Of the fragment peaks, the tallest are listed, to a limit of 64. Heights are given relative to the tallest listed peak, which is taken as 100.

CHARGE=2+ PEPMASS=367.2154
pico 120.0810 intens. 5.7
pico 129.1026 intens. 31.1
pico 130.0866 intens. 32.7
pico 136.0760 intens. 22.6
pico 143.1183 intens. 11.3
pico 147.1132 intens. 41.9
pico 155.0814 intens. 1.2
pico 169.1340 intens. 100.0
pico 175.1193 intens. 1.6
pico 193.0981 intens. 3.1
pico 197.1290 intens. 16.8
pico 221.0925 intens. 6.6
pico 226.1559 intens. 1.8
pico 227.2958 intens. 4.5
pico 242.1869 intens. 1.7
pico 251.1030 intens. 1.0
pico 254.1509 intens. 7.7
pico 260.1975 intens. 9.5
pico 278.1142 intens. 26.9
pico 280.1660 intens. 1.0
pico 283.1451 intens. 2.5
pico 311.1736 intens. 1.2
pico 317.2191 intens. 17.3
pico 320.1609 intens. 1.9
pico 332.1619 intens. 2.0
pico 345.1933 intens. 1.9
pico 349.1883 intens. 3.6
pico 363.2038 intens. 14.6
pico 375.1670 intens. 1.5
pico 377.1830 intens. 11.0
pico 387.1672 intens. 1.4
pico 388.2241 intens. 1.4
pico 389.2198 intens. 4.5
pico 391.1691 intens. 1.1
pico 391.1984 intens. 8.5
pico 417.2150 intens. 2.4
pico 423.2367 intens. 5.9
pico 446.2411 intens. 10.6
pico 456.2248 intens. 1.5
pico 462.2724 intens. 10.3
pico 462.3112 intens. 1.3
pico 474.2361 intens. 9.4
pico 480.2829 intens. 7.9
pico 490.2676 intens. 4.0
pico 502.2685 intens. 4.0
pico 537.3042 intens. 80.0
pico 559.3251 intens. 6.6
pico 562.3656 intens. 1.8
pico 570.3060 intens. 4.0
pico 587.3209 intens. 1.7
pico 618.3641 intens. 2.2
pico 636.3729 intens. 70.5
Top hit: PVGYGIK [very strong]
Mods: none
Elemental formula: C35H56N8O9
Calculated monoisotopic mass: 732.4170 Da
Matched intensity: 87%
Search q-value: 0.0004
Neutral mass: 732.416 Da
Residues the ladder does not order: none
Peak labels:
pico 120.0810 intens. 5.7 (none)
pico 129.1026 intens. 31.1 (y1-H2O)
pico 130.0866 intens. 32.7 (y1-NH3)
pico 136.0760 intens. 22.6 (imm Y)
pico 143.1183 intens. 11.3 (none)
pico 147.1132 intens. 41.9 (y1)
pico 155.0814 intens. 1.2 (none)
pico 169.1340 intens. 100.0 (a2)
pico 175.1193 intens. 1.6 (none)
pico 193.0981 intens. 3.1 (GY-CO internal)
pico 197.1290 intens. 16.8 (b2)
pico 221.0925 intens. 6.6 (GY internal)
pico 226.1559 intens. 1.8 (a3)
pico 227.2958 intens. 4.5 (none)
pico 242.1869 intens. 1.7 (y2-H2O)
pico 251.1030 intens. 1.0 (none)
pico 254.1509 intens. 7.7 (b3)
pico 260.1975 intens. 9.5 (y2)
pico 278.1142 intens. 26.9 (GYG internal)
pico 280.1660 intens. 1.0 (none)
pico 283.1451 intens. 2.5 (none)
pico 311.1736 intens. 1.2 (none)
pico 317.2191 intens. 17.3 (y3)
pico 320.1609 intens. 1.9 (VGY internal)
pico 332.1619 intens. 2.0 (none)
pico 345.1933 intens. 1.9 (none)
pico 349.1883 intens. 3.6 (none)
pico 363.2038 intens. 14.6 (none)
pico 375.1670 intens. 1.5 (none)
pico 377.1830 intens. 11.0 (VGYG internal)
pico 387.1672 intens. 1.4 (none)
pico 388.2241 intens. 1.4 (none)
pico 389.2198 intens. 4.5 (a4)
pico 391.1691 intens. 1.1 (none)
pico 391.1984 intens. 8.5 (GYGI internal)
pico 417.2150 intens. 2.4 (b4)
pico 423.2367 intens. 5.9 (none)
pico 446.2411 intens. 10.6 (a5)
pico 456.2248 intens. 1.5 (b5-H2O)
pico 462.2724 intens. 10.3 (y4-H2O)
pico 462.3112 intens. 1.3 (none)
pico 474.2361 intens. 9.4 (b5)
pico 480.2829 intens. 7.9 (y4)
pico 490.2676 intens. 4.0 (none)
pico 502.2685 intens. 4.0 (none)
pico 537.3042 intens. 80.0 (y5)
pico 559.3251 intens. 6.6 (a6)
pico 562.3656 intens. 1.8 (none)
pico 570.3060 intens. 4.0 (none)
pico 587.3209 intens. 1.7 (b6)
pico 618.3641 intens. 2.2 (none)
pico 636.3729 intens. 70.5 (y6)

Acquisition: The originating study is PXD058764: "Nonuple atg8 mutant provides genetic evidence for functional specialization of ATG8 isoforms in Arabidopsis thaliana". The sample comes from Arabidopsis thaliana. Sample details: strain: Col-0; material: seedlings, 7-day-old; extract: streptavidin pull-down of biotinylated proteins, on-bead trypsin digest. Proteins were cut into peptides with trypsin. Mass spectrometer: Orbitrap Exploris 480. Fragmentation method: HCD.